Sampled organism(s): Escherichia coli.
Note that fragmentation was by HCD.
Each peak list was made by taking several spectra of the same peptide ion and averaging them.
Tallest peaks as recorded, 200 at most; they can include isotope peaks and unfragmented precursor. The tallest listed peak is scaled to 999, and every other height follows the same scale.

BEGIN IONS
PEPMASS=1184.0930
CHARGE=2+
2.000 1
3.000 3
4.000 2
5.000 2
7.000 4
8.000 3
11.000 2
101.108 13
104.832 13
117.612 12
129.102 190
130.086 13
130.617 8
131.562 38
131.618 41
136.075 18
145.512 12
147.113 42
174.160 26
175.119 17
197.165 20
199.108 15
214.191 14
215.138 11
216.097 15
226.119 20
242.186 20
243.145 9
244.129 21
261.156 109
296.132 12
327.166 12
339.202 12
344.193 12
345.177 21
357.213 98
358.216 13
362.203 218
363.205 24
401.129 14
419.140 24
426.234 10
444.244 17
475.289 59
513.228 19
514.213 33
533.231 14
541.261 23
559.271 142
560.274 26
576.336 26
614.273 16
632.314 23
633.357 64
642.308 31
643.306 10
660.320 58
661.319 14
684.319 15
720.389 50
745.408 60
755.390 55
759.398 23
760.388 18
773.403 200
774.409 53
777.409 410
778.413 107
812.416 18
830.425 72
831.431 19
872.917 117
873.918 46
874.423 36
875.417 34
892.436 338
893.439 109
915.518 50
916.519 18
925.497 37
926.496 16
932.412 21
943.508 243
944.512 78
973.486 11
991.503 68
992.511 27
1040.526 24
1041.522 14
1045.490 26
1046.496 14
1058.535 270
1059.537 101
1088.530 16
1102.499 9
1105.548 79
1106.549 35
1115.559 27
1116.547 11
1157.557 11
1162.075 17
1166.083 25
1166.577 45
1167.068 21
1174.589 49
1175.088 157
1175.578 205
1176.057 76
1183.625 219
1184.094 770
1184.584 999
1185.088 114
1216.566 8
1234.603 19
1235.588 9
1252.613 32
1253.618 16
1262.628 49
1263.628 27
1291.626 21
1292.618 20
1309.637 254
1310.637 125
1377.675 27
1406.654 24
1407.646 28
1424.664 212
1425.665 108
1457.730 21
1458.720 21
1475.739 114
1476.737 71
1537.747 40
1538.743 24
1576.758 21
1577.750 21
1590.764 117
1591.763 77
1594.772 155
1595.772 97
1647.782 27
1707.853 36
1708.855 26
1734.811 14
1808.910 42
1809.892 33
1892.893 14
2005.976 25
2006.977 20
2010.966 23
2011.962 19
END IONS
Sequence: KIDSDTLGLNGFNVNGSGTI[Dioxidation]ANK (90%)
Modifications: dioxidation on I20 | Matched intensity: 54% | Backbone bonds with an ion: 10 of 22 | Order taken from the database: K1-I2, N10-A21
Annotated peaks: 147.11 y1; 261.16 y2; 1424.66 y14; 1537.75 y15; 1594.77 y16; 1707.85 y17; 1808.91 y18; 2010.97 y20; 242.19 b2; 357.21 b3; 444.24 b4; 559.27 b5; 660.32 b6; 773.40 b7; 830.43 b8; 943.51 b9; 129.10 y1-H2O; 130.09 y1-NH3; 243.15 y2-H2O; 244.13 y2-NH3; 1088.53 y11-H2O; 1235.59 y12-H2O; 1406.65 y14-H2O; 1407.65 y14-NH3; 1576.76 y16-H2O; 339.20 b3-H2O; 426.23 b4-H2O; 541.26 b5-H2O; 642.31 b6-H2O; 755.39 b7-H2O; 812.42 b8-H2O; 925.50 b9-H2O; 1040.53 b10-NH3; 1457.73 b14-NH3; 101.11 a1; 214.19 a2; 745.41 a7; 915.52 a9; 1175.09 precursor-H2O²⁺; 1184.09 precursor²⁺; 419.14 internal DSDT; 358.22 b3 iso1; 560.27 b5 iso1; 643.31 b6-H2O iso1; 661.32 b6 iso1; 774.41 b7 iso1; 831.43 b8 iso1; 916.52 a9 iso1; 926.50 b9-H2O iso1; 944.51 b9 iso1; 1041.52 b10-NH3 iso1; 1175.58 precursor-H2O²⁺ iso1; 1184.58 precursor²⁺ iso1; 1185.09 precursor²⁺ iso2; 1425.67 y14 iso1; 1458.72 b14-NH3 iso1; 1538.74 y15 iso1; 1577.75 y16-H2O iso1; 1595.77 y16 iso1; 1708.86 y17 iso1; 1809.89 y18 iso1; 2011.96 y20 iso1